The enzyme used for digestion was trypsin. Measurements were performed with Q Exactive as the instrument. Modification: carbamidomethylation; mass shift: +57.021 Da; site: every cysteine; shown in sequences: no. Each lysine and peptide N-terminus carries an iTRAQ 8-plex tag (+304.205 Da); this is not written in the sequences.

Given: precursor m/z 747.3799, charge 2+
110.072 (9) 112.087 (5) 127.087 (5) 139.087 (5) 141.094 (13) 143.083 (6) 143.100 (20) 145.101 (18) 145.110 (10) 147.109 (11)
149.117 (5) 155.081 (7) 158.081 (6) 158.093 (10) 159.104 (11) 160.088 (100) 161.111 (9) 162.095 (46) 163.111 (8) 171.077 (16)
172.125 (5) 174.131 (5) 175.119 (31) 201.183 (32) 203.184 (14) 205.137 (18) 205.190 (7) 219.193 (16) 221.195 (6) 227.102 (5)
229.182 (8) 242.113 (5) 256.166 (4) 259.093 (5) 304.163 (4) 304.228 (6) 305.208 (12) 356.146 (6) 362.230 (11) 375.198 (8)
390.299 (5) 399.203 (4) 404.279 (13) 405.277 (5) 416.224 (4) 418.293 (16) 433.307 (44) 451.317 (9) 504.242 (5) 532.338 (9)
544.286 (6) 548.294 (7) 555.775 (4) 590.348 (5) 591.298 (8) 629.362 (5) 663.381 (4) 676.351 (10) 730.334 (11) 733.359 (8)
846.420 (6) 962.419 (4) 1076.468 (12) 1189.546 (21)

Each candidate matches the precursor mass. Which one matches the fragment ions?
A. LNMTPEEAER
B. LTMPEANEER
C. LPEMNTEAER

Option A.

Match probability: 99%
Marked peaks: y1+ 175.119, b1+ 418.293, y9+ 1076.468, y6+ 730.334, y1-NH3+ 158.093, b2+ 532.338, y3+ 375.198, a1+ 390.299, immonium R-NH3 112.087, y4+ 504.242, y2+ 304.163, b3+ 663.381, y8+ 962.419